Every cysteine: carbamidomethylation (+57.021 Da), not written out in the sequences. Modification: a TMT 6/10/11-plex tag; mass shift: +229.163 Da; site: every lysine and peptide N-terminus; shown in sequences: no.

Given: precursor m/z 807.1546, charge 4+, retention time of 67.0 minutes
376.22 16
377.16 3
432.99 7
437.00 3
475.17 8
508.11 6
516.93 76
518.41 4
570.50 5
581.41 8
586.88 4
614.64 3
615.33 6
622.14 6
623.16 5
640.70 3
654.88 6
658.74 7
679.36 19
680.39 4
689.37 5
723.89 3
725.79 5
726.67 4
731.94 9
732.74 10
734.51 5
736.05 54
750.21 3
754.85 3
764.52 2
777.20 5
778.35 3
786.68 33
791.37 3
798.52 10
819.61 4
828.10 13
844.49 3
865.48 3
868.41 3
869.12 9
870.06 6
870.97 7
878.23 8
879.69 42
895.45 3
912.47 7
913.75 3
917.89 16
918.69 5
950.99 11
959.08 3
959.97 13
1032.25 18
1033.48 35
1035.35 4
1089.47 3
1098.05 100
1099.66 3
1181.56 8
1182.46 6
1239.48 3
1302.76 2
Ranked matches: {"AYHEQLSVAEITN(deam)ACFEPANQM(ox)VK": "70%", "AYHEQLSVAEITNACFEPAN(deam)QM(ox)VK": "15%"}
These differ only in where the modification sits.
Fragment assignments for the leading candidate: 376.22 (y1), 377.16 (y1 iso1), 475.17 (y2), 516.93 (y7^2), 581.41 (y8^2), 622.14 (y3), 679.36 (b10^2), 736.05 (b11^2), 750.21 (y4), 786.68 (b12^2), 828.10 (y12^2), 878.23 (y13^2), 879.69 (b14^2), 1032.25 (y7), 1033.48 (b16^2), 1181.56 (b19^2)

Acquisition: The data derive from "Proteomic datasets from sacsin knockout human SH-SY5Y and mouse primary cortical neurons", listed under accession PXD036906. Sample species: Mus musculus. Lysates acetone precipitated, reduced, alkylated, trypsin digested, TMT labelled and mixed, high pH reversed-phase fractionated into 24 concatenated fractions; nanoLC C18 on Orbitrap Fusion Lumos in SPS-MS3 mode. Protease: trypsin. Fragmentation = CID. Fragments were measured at unit resolution, so match them within 0.5 m/z.